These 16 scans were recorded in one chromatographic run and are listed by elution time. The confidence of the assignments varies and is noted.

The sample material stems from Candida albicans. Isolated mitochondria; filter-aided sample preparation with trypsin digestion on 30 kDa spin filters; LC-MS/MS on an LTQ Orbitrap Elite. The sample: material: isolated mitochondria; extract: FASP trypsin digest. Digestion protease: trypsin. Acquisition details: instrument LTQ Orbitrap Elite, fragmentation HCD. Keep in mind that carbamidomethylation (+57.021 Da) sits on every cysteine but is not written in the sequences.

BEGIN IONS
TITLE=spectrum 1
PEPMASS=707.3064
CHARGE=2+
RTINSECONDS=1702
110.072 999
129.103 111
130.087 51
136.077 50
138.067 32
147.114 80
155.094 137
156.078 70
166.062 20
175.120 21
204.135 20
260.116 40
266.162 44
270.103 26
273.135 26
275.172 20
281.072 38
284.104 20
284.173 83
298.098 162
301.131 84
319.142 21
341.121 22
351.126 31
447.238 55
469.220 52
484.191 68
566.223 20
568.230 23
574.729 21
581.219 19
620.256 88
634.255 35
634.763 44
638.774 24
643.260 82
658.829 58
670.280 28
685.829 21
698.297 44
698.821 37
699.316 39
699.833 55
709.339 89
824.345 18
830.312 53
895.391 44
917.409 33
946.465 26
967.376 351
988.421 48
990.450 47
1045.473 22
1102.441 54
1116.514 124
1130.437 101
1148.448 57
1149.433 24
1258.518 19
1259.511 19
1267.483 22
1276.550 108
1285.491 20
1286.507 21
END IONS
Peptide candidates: {"HCAQAYVDYHK and a sodium ion in place of a proton (+21.982 Da), position not fixed by the fragments": 0.90}
Source protein: Cytochrome c oxidase subunit (CAALFM_C604250WA, A0A1D8PQD5)
Residues: 27-37
Organism: Candida albicans
Precursor neutral mass: 1412.598 Da
Peak identities: immonium H (110.072); y1-H2O (129.103); y1-NH3 (130.087); immonium Y (136.077); y1 (147.114); y2-H2O (266.162); a2 (270.103); internal-YH-CO (273.135); y2 (284.173); b2 (298.098); internal-YH (301.131); b3-H2O (351.126); y3 (447.238); b8++ (484.191); b5 (568.230); b10++ (634.255); b10++ 13C (634.763); y10++ (638.774); prec-H2O++ (698.297); y7 (917.409); b8 (967.376); y8 (1045.473); a9 (1102.441); y9 (1116.514); b9 (1130.437); y10-H2O (1258.518); y10-NH3 (1259.511); b10 (1267.483); y10 (1276.550)

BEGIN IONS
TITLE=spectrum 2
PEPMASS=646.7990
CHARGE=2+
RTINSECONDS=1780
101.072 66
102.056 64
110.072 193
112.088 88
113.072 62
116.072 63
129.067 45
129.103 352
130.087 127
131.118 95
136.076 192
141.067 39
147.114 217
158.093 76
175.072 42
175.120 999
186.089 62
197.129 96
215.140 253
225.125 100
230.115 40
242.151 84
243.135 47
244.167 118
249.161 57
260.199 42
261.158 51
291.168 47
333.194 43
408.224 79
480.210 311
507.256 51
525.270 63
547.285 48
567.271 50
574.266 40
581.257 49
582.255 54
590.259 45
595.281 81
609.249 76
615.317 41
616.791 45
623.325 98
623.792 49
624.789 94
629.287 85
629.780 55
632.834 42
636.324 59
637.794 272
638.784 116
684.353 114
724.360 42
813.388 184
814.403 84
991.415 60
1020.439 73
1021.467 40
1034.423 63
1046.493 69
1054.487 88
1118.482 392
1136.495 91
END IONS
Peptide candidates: {"LQTDEHGLSDR, carrying a sodium ion in place of a proton (+21.982 Da) at an undetermined site": 0.90}
Source protein: ATP-binding cassette family ATPase (KRE30, Q5A2T2)
Residues: 56-66
Organism: Candida albicans
Precursor neutral mass: 1291.583 Da
Peak identities: immonium Q (101.072); immonium E (102.056); immonium H (110.072); immonium R-NH3 (112.088); y1-NH3 (158.093); y1 (175.120); b2-NH3 (225.125); internal-QT (230.115); b2 (242.151); b4 (480.210); y5 (547.285); y10-H2O++ (581.257); y10++ (590.259); b5 (609.249); prec-H2O++ (637.794); y6 (684.353); y7 (813.388); y9-NH3 (1034.423); b10 (1118.482)

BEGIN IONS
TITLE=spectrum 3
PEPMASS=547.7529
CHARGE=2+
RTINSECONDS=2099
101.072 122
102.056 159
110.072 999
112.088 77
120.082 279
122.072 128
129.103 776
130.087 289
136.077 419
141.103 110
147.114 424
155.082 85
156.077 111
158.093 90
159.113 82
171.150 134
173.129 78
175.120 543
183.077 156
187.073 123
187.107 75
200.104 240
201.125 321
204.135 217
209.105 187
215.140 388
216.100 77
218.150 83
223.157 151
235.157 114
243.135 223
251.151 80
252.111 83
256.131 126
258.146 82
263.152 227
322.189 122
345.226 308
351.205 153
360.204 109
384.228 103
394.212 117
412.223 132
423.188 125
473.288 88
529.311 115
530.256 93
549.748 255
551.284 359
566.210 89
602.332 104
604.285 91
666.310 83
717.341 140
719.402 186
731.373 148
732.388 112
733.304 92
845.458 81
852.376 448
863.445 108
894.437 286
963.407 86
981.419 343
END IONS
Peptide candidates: {"IEADDPVEGK + a sodium ion in place of a proton (+21.982 Da) (site open)": 0.90}
Source protein: Mrs7p (MRS7, A0A1D8PCG9)
Residues: 463-472
Organism: Candida albicans
Precursor neutral mass: 1093.491 Da
Peak identities: immonium E (102.056); y1-H2O (129.103); y1-NH3 (130.087); y1 (147.114); y2-NH3 (187.107); y2 (204.135); a2 (215.140); b2 (243.135); y5 (551.284); y6 (666.310); y8 (852.376); y9-H2O (963.407); y9 (981.419)

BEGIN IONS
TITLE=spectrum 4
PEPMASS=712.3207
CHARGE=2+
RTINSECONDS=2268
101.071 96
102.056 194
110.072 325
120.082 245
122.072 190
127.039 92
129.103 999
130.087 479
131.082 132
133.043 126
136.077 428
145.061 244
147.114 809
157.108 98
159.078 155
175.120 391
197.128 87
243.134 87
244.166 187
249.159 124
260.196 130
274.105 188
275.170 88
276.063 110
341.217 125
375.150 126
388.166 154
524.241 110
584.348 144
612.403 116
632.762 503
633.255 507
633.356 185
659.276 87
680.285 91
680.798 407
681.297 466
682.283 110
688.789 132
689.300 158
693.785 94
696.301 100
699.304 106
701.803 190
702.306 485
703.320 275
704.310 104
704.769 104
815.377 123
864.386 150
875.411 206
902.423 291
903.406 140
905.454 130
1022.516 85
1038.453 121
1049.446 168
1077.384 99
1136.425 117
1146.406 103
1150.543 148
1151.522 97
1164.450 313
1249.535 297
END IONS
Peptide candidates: unidentified
Precursor neutral mass: 1422.627 Da

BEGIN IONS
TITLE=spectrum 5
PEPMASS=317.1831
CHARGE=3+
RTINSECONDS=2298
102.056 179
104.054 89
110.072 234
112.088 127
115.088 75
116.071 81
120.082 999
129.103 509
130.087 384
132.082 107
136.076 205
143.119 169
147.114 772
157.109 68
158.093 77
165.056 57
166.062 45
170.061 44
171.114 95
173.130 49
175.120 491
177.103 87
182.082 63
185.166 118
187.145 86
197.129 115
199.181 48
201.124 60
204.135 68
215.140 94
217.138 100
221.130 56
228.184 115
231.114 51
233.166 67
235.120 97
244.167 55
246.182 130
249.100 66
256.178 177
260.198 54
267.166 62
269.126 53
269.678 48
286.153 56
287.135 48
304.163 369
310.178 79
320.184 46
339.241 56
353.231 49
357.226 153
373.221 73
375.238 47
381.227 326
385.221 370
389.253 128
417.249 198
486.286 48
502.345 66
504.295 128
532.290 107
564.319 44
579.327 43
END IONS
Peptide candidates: {"RVEFIER selected as M+1": 0.98}
Source protein: Tubulin-binding prefolding complex subunit (YKE2, A0A1D8PU06)
Residues: 117-123
Organism: Candida albicans
Precursor neutral mass: 948.527 Da (M+1 peak)
Peak identities: immonium E (102.056); immonium R-NH3 (112.088); immonium F (120.082); y1-H2O (157.109); y1-NH3 (158.093); y1 (175.120); a2 (228.184); b2 (256.178); y2-H2O (286.153); y2-NH3 (287.135); y2 (304.163); a3 (357.226); b3 (385.221); y3 (417.249); a4 (504.295); b4 (532.290); y4 (564.319)

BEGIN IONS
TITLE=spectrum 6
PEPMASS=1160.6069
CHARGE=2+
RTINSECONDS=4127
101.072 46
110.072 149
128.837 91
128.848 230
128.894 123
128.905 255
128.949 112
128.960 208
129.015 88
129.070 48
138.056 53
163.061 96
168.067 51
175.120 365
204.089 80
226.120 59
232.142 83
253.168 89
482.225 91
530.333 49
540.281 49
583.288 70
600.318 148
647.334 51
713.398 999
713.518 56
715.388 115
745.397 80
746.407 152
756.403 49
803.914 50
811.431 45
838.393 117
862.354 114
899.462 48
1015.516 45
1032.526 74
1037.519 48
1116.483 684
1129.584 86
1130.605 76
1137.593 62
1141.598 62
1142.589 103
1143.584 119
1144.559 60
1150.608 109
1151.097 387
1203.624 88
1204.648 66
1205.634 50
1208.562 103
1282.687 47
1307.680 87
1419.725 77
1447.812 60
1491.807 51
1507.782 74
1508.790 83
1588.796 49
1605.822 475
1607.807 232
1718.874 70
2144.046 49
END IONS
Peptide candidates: {"LREQHFTVSAIHADLPQAER selected as M+2": 0.80}
Precursor neutral mass: 2319.199 Da (M+2 peak)
Peak identities: immonium Q (101.072); immonium H (110.072); y1 (175.120); internal-PQ (226.120); b2-NH3 (253.168); y5-NH3 (583.288); y5 (600.318); b5-NH3 (647.334); y6 (713.398); y14-H2O++ (745.397); b6 (811.431); y8 (899.462); prec-H2O++ (1150.608); prec-NH3++ (1151.097); y11-NH3 (1203.624); b11 (1282.687); y12 (1307.680); b12 (1419.725); y14 (1507.782); y14 13C (1508.790); b14-NH3 (1588.796); b14 (1605.822); b15 (1718.874); b19 (2144.046)

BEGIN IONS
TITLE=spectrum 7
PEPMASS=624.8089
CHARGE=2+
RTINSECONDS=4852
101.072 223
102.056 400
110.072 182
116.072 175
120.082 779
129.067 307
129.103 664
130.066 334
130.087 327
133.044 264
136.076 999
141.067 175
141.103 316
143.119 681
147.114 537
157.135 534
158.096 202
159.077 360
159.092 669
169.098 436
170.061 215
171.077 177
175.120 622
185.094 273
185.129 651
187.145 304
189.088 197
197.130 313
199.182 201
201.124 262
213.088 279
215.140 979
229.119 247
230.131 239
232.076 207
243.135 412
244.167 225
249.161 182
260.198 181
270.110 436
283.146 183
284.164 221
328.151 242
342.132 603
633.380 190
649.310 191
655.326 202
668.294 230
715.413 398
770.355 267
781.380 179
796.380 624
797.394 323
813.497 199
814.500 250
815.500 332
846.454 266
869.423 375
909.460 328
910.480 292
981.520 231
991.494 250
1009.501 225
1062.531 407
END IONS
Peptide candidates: {"WAENN[+0.9840]MILTR": 0.45, "WAEN[+0.9840]NMILTR": 0.20}
Too few site-determining ions to place the modification firmly.
Precursor neutral mass: 1247.603 Da
Peak identities under the best match: immonium E (102.056); immonium W (159.092); y1 (175.120); a2 (230.131); y5 (633.380); y8 (991.494); y9 (1062.531)

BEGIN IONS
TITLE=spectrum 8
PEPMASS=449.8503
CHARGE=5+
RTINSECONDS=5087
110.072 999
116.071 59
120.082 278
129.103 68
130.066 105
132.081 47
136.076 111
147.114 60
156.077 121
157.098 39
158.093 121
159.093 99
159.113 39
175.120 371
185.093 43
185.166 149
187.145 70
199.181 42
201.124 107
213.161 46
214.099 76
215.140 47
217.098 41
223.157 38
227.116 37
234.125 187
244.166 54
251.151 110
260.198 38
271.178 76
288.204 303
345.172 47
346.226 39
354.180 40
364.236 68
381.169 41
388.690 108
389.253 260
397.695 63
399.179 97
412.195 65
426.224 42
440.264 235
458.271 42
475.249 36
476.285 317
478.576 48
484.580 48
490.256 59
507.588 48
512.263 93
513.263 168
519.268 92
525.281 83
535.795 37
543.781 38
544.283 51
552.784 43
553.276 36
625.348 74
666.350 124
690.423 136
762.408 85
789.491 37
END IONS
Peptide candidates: {"NFHLIHPSASINHSVLSTLR selected as M+2": 0.99}
Source protein: Multifunctional fusion protein (PUT2, Q5AK46)
Residues: 348-367
Organism: Candida albicans
Precursor neutral mass: 2244.215 Da (M+2 peak)
Peak identities: immonium H (110.072); immonium F (120.082); internal-PS-CO (157.098); y1-NH3 (158.093); y1 (175.120); internal-PS (185.093); internal-VL-CO (185.166); internal-TL-CO (187.145); internal-SI (201.124); internal-VL (213.161); internal-TL (215.140); internal-HL-CO (223.157); a2 (234.125); internal-HL (251.151); y2-NH3 (271.178); y2 (288.204); internal-HLI (364.236); b3-H2O (381.169); y3 (389.253); b3 (399.179); y4-H2O (458.271); y4 (476.285); b13+++ (490.256); b4 (512.263); b4 13C (513.263); b14+++ (519.268); b10-H2O++ (543.781); b10-H2O++ 13C (544.283); b10++ (552.784); b5 (625.348); b12++ (666.350); b6 (762.408)

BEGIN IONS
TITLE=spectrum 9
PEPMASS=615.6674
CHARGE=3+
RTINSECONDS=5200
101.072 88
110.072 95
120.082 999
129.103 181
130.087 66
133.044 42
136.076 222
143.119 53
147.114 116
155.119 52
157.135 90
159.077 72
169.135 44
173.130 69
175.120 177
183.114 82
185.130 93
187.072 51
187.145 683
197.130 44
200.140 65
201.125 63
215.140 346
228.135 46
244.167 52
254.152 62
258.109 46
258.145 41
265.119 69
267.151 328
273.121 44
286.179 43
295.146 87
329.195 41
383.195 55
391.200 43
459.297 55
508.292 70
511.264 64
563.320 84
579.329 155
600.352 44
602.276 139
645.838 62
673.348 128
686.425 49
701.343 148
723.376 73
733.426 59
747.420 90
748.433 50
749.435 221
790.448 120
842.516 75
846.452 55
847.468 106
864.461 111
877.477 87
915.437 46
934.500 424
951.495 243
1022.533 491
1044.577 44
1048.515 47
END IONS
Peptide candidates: {"RGDLCVVDSGVNIALQK selected as M+1": 0.90}
Source protein: serine C-palmitoyltransferase (CAALFM_CR08640CA, Q5A325)
Residues: 237-253
Organism: Candida albicans
Precursor neutral mass: 1843.980 Da (M+1 peak)
Peak identities: immonium Q (101.072); y1-H2O (129.103); y1-NH3 (130.087); immonium C(cam) (133.044); y1 (147.114); y2-NH3 (258.145); y4 (459.297); y11-H2O++ (563.320); b5 (602.276); a6 (673.348); y6 (686.425); b6 (701.343); y8 (842.516); b8 (915.437); y10 (1044.577)

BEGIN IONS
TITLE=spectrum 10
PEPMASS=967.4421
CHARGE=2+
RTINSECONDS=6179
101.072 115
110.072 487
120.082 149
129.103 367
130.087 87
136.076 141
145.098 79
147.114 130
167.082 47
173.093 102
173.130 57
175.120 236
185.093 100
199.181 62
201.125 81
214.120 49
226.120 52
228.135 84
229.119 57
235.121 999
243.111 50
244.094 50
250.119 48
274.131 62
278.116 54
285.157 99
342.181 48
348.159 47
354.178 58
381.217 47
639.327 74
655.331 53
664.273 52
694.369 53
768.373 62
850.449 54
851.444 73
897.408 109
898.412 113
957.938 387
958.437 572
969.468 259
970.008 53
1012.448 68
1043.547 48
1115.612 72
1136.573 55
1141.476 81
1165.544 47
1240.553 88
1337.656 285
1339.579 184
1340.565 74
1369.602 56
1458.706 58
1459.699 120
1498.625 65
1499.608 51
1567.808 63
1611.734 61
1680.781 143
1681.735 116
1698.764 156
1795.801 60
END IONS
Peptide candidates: {"HPSLEEVEDEESVMFR selected as M+1": 0.99}
Source protein: Uncharacterized protein (CAALFM_C700350CA, A0A1D8PQJ8)
Residues: 419-434
Organism: Candida albicans
Precursor neutral mass: 1932.870 Da (M+1 peak)
Peak identities: immonium H (110.072); immonium F (120.082); internal-PS-H2O (167.082); internal-SL-CO (173.130); y1 (175.120); internal-PS (185.093); internal-SL (201.125); internal-EV (229.119); b2 (235.121); y5 (639.327); internal-PSLEEV (655.331); y6 (768.373); y7 (897.408); y15++ (898.412); prec-H2O++ (957.938); prec-NH3++ (958.437); y8 (1012.448); y9 (1141.476); y10 (1240.553); y11 (1369.602); y12 (1498.625); y13 (1611.734); y14-NH3 (1681.735); y14 (1698.764); y15 (1795.801)

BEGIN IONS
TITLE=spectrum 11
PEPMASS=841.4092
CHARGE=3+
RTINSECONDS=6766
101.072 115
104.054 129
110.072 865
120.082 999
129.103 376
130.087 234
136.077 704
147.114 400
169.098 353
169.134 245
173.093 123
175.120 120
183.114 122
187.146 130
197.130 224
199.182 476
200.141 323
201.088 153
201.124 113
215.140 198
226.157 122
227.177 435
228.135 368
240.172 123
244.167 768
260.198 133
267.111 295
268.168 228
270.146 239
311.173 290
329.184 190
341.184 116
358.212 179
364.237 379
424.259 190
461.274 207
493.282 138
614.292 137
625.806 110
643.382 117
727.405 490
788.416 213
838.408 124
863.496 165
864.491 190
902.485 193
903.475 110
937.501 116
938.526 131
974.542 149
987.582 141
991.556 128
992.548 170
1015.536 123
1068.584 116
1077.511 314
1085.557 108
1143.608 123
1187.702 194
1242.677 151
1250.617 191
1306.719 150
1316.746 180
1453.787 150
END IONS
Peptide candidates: none found
Precursor neutral mass: 2521.206 Da

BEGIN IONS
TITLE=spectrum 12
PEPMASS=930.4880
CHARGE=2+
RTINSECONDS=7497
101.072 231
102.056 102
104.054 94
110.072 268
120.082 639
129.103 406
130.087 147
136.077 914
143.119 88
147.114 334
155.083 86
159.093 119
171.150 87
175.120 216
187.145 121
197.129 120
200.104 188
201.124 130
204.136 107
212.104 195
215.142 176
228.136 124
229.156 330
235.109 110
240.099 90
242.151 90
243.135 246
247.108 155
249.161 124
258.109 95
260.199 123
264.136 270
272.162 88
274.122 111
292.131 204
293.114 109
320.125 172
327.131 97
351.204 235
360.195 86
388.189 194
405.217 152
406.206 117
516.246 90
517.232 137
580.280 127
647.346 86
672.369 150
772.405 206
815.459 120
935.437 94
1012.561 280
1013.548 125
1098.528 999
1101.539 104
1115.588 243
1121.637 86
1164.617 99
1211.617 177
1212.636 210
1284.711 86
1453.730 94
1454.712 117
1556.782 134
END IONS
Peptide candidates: {"QYIELIPNDYLYASR selected as M+2": 0.80}
Precursor neutral mass: 1858.961 Da (M+2 peak)
Peak identities: a1 (101.072); immonium E (102.056); immonium Y (136.077); y1 (175.120); a2 (264.136); b2-H2O (274.122); b2 (292.131); internal-PND (327.131); b3-NH3 (388.189); b3 (405.217); b4-H2O (516.246); b4-NH3 (517.232); b5 (647.346); y6 (772.405); y9 (1098.528); y10 (1211.617)

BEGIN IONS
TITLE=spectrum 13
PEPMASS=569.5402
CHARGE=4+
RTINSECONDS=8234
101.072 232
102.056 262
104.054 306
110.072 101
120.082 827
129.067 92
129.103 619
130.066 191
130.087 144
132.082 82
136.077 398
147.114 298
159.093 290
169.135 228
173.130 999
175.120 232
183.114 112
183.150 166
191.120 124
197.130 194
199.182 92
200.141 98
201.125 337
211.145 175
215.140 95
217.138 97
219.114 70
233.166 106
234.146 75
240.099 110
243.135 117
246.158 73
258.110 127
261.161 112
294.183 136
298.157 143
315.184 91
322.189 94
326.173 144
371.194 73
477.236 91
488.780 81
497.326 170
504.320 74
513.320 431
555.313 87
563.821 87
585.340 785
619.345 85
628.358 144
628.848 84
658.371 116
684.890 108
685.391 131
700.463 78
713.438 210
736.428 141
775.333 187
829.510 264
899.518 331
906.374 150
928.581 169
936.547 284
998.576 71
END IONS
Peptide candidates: {"KDEWSEMLEQVWKPEIAR selected as M+1": 0.99}
Source protein: Hmx1p (HMX1, Q5AB97)
Residues: 85-102
Organism: Candida albicans
Precursor neutral mass: 2274.132 Da (M+1 peak)
Peak identities: immonium Q (101.072); immonium E (102.056); immonium M (104.054); immonium W (159.093); y1 (175.120); y2 (246.158); internal-LEQ (371.194); y9-NH3++ (555.313); y9++ (563.821); y5 (585.340); y10-H2O++ (619.345); y11++ (684.890); y11++ 13C (685.391); y6 (713.438); b6 (775.333); y7 (899.518); b7 (906.374)

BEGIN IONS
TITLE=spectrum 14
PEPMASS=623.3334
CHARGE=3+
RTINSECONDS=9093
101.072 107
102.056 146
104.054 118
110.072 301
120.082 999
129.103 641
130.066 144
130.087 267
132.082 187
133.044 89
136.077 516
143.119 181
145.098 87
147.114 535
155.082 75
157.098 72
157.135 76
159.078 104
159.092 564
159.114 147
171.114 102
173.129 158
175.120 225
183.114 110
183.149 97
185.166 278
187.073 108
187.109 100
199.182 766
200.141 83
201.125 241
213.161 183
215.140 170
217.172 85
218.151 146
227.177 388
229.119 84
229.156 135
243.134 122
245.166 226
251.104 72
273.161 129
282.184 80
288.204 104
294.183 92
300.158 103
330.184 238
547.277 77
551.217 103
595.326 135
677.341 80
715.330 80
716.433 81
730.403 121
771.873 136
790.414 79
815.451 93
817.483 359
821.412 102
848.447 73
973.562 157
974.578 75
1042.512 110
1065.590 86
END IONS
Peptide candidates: {"IIVLSANDPFVMAAWAK + a sodium ion in place of a proton (+21.982 Da) (site open)": 0.40}
Precursor neutral mass: 1866.978 Da
Peak identities: immonium M (104.054); immonium F (120.082); y1-H2O (129.103); y1-NH3 (130.087); y1 (147.114); immonium W (159.092); a2 (199.182); y2-H2O (200.141); y2-NH3 (201.125); y2 (218.151); b2 (227.177); y6 (677.341); y13++ (715.330); y14++ (771.873); y15++ (821.412); b8 (848.447)

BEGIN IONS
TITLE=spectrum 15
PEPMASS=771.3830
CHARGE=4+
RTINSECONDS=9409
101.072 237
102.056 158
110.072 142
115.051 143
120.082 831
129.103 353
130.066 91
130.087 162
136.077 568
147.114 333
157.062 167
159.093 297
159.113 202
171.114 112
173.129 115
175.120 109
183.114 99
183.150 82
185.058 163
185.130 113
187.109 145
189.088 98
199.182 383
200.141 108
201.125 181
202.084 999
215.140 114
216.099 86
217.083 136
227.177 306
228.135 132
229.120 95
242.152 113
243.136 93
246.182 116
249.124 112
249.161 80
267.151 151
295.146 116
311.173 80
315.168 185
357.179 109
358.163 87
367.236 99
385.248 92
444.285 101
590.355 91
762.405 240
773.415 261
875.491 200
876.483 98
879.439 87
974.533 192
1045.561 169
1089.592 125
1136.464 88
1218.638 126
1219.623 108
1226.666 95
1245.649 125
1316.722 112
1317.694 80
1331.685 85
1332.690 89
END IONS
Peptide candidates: {"SNLSEFTGDSHFQWIIEDVLGDKSEVK selected as M+2": 0.90}
Source protein: 2-oxoglutarate dehydrogenase, mitochondrial (KGD1, A0A1D8PJ26)
Residues: 848-874
Organism: Candida albicans
Precursor neutral mass: 3081.503 Da (M+2 peak)
Peak identities: immonium Q (101.072); immonium E (102.056); immonium H (110.072); immonium F (120.082); y1-H2O (129.103); y1-NH3 (130.087); y1 (147.114); immonium W (159.093); b2-NH3 (185.058); b2 (202.084); y2 (246.182); b3 (315.168); internal-IED (358.163); y5 (590.355); y7 (762.405); y8 (875.491); y10 (1089.592); y11 (1218.638)

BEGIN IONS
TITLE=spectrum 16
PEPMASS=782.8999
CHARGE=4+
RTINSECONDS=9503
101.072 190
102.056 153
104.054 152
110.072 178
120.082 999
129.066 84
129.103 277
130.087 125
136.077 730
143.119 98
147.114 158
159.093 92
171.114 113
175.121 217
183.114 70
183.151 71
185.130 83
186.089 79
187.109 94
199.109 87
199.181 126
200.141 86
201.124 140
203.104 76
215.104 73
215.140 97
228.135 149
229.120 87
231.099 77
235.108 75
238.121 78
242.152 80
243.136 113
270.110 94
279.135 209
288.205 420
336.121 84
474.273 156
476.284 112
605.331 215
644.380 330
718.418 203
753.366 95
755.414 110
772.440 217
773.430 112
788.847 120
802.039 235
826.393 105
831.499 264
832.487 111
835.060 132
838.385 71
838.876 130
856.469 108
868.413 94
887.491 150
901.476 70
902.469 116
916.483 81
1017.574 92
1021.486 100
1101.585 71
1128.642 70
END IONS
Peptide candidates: {"IQHNPYGPNPGDFLSNVGNFQLIESTLR selected as M+1": 0.85}
Source protein: homocitrate synthase (LYS21, Q59VG1)
Residues: 17-44
Organism: Candida albicans
Precursor neutral mass: 3127.570 Da (M+1 peak)
Peak identities: immonium Q (101.072); immonium E (102.056); immonium H (110.072); immonium F (120.082); immonium Y (136.077); y1 (175.121); b4-H2O++ (238.121); b2 (242.152); internal-PGD (270.110); y2 (288.205); y4 (476.284); y5 (605.331); y6 (718.418); b6 (753.366); y7 (831.499); b9 (1021.486)